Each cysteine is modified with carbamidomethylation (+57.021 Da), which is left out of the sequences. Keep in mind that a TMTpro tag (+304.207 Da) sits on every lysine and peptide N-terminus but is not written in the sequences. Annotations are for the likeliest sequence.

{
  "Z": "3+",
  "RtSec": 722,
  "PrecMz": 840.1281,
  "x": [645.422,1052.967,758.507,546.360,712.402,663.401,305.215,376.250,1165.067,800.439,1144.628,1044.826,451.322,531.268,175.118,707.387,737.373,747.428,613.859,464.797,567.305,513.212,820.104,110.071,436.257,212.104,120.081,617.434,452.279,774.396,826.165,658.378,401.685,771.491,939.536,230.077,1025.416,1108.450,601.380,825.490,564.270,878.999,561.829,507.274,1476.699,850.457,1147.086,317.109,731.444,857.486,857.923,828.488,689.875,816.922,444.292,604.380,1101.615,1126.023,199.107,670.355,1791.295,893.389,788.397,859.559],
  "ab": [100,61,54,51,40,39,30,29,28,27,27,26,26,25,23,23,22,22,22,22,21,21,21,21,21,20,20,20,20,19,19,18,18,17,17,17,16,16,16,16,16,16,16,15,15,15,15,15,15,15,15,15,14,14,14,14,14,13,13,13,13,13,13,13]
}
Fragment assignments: y_1 +R 175.118, y_4 +AVV 444.292, y_5 +R(+0.98) 601.380, y_7 +AV 771.491, y_11 1144.628, b_1 +A 376.250, b_3 +IG 546.360, b_4 +V 645.422, b_5 +L 758.507, b_6 +T 859.559, y_8-NH3 825.490, y_9-NH3 939.536, a_4 617.434, internal GGD 230.077, internal SGGD 317.109, intact tag 305.215
First choice: AIGVLTSGGDAQGMNAAVR(+0.98)AVVR
How sure: weak
Could also be: none

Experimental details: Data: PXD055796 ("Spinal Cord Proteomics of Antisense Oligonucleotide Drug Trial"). Sample species: Homo sapiens. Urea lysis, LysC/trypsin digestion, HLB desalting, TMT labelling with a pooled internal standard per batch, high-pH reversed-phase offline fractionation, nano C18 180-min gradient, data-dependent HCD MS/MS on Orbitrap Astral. The sample: run type: fraction series; material: spinal cord tissue; extract: high-pH reversed-phase peptide fraction; fraction: 05. Protein cleavage by trypsin. Acquisition: HCD on Orbitrap Astral.